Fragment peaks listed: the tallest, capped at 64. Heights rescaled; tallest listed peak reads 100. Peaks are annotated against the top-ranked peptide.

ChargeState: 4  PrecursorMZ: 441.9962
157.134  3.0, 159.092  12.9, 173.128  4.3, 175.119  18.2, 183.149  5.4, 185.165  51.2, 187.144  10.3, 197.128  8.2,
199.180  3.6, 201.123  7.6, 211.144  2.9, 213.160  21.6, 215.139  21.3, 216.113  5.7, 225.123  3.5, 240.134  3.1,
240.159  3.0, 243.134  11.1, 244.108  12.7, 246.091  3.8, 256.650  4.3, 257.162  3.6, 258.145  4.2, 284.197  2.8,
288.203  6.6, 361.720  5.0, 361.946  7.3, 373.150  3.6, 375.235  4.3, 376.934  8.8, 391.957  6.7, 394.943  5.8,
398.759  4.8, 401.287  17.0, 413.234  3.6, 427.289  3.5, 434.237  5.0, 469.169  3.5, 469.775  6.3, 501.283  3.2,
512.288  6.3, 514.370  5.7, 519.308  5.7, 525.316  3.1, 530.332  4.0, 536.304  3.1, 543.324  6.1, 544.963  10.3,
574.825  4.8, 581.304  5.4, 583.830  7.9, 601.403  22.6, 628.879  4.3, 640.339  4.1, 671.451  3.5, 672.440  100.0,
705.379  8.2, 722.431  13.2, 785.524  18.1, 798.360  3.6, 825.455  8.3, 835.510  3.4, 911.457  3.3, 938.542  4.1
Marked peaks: y4 = 525.316, y5 +D = 640.339, y6 +K[+57.0215] = 825.455, y7 +I = 938.542, y7^2 = 469.775, y8^2 +V = 519.308, y9^2 +E = 583.830, y11^2 +GW = 705.379, b2 +IE = 243.134, b4 +LG = 413.234, y2-H2O = 257.162, y2-NH3 = 258.145, y9-H2O^2 = 574.825, b2-H2O = 225.123, b5-H2O = 581.304, a2 = 215.139, Imm-W = 159.092
Rank 1: IELGWEVIK[+57.0215]DHLQK
Estimated confidence: strong, 90%
Modifications: carbamidomethylation on K9
Molecular formula: C81H129N21O23
Precursor error: -0.7 ppm
Matched intensity: 20%
Protein: Serine-protein kinase ATM (ATM, Q13315)
Precursor neutral mass: 1763.956 Da
Order not shown by the fragments: I1-E2, H11-K14

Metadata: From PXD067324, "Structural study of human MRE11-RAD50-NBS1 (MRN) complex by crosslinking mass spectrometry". In terms of species, the sample is from Homo sapiens. The sample: material: purified recombinant MRN complex with ATM and DNA; strain: Expi293F (expression host); treatment: BS3 crosslinking with 80 bp dsDNA, ATP and ATM; extract: in-gel trypsin digest. Proteolytic enzyme: trypsin. The data come from Orbitrap Exploris 480. The peak lists were processed by MaxQuant, which moves fragments of known charge to their 1+ m/z.